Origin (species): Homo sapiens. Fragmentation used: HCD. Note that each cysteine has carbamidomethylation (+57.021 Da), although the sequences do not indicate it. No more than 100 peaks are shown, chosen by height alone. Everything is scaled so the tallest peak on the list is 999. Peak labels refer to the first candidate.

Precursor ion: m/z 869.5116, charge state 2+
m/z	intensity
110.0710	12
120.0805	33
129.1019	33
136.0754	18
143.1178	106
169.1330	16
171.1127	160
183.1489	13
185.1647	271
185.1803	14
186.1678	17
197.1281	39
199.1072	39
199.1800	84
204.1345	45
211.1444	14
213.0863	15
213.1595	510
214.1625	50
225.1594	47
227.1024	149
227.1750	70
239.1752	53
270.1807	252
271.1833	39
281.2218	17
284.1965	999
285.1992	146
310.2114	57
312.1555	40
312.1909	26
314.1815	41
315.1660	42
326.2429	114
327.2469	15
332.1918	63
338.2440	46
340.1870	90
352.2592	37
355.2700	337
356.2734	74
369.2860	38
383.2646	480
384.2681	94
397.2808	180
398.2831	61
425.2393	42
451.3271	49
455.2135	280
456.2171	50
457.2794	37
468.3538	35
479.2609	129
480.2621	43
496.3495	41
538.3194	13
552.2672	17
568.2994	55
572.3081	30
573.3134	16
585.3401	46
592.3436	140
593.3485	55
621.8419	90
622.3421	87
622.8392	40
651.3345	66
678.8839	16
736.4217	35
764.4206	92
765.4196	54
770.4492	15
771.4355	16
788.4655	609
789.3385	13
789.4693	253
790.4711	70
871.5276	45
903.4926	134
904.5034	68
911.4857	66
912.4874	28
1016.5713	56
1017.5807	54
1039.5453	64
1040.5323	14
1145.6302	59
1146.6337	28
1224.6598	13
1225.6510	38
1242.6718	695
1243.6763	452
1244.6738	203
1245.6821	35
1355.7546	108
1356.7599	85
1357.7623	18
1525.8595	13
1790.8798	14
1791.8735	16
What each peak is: 204.1345 -> y2, 332.1918 -> y3, 479.2609 -> y4, 592.3436 -> y5, 788.4655 -> y7, 903.4926 -> y8, 1016.5713 -> y9, 1242.6718 -> y11, 621.8419 -> y11^2+, 1355.7546 -> y12, 1525.8595 -> y14, 213.1595 -> b2, 284.1965 -> b3, 383.2646 -> b4, 496.3495 -> b5, 129.1019 -> y1-H2O, 314.1815 -> y3-H2O, 315.1660 -> y3-NH3, 771.4355 -> y7-NH3, 1224.6598 -> y11-H2O, 1225.6510 -> y11-NH3, 185.1647 -> a2, 355.2700 -> a4, 468.3538 -> a5, 143.1178 -> internal VA-CO, 169.1330 -> internal PV-CO, 171.1127 -> internal VA, 183.1489 -> internal LP-CO, 197.1281 -> internal PV, 199.1072 -> internal PE-CO, 211.1444 -> internal LP, 213.0863 -> internal DP, 227.1024 -> internal PE, 270.1807 -> internal VAV, 310.2114 -> internal VLP, 312.1555 -> internal DPV, 340.1870 -> internal LPE, 425.2393 -> internal IDPV, 455.2135 -> internal PEID, 457.2794 -> internal PVLF, 552.2672 -> internal PEIDP, 585.3401 -> internal PVLFQ, 651.3345 -> internal PEIDPV, 120.0805 -> F immonium, 186.1678 -> a2 iso1, 214.1625 -> b2 iso1, 271.1833 -> internal VAV iso1, 285.1992 -> b3 iso1, 356.2734 -> a4 iso1, 384.2681 -> b4 iso1, 456.2171 -> internal PEID iso1, 480.2621 -> y4 iso1, 593.3485 -> y5 iso1, 622.3421 -> y11^2+ iso1, 622.8392 -> y11^2+ iso2, 789.4693 -> y7 iso1, 790.4711 -> y7 iso2, 904.5034 -> y8 iso1, 1017.5807 -> y9 iso1, 1243.6763 -> y11 iso1, 1244.6738 -> y11 iso2, 1245.6821 -> y11 iso3, 1356.7599 -> y12 iso1, 1357.7623 -> y12 iso2
Hits:
1. IVAVLPEIDPVLFQGK - 99%
Chemical formula: C83H136N18O22; Monoisotopic mass: 1737.0077 Da; Precursor mass error: +0.6 ppm; Explained intensity: 84%; Protein: N-acetyl-D-glucosamine kinase (NAGK, Q9UJ70); Location: 246-261; Protein's organism: Homo sapiens; Stretches of unproven order: I1-V2, P6-E7, P10-V11, G15-K16